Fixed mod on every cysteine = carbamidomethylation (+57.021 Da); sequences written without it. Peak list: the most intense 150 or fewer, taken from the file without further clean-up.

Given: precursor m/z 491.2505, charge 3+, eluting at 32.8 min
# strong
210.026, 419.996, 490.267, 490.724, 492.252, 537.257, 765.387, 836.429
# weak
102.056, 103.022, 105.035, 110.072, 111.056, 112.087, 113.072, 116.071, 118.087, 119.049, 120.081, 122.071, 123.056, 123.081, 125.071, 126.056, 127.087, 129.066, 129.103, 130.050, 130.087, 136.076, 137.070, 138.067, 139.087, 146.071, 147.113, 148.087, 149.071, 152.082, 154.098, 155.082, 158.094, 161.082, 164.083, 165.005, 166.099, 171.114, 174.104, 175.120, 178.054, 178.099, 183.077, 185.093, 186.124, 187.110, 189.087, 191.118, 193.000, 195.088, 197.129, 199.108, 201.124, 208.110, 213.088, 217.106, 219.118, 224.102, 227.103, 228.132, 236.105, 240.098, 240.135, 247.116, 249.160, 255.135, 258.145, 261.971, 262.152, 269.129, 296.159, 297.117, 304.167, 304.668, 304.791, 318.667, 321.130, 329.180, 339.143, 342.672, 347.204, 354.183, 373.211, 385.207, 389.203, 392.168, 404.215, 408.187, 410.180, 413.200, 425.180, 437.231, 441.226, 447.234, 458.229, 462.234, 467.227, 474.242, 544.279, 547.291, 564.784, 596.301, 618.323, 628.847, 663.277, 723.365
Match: AGRDHVAFGVDATR (very high)
Modified residues: none
Explained intensity: 30%
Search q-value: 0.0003
Peak annotations: 175.120 is y1, 347.204 is y3, 174.104 is y3(2+), 462.234 is y4, 618.323 is y6, 765.387 is y7, 836.429 is y8, 129.066 is b2, 537.257 is b5, 269.129 is b5(2+), 318.667 is b6(2+), 354.183 is b7(2+), 158.094 is y1-NH3, 544.279 is y5-NH3, 111.056 is b2-H2O, 304.167 is int(FGV), 110.072 is immonium H, 112.087 is immonium R-NH3, 120.081 is immonium F

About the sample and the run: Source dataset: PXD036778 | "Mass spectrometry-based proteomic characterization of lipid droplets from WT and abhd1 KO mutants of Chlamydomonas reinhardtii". The biological source of the sample is Chlamydomonas reinhardtii. Experimental condition: material: isolated lipid droplets; treatment: nitrogen starvation; genotype: wild type. enzyme=trypsin. Source instrument: Q Exactive HF.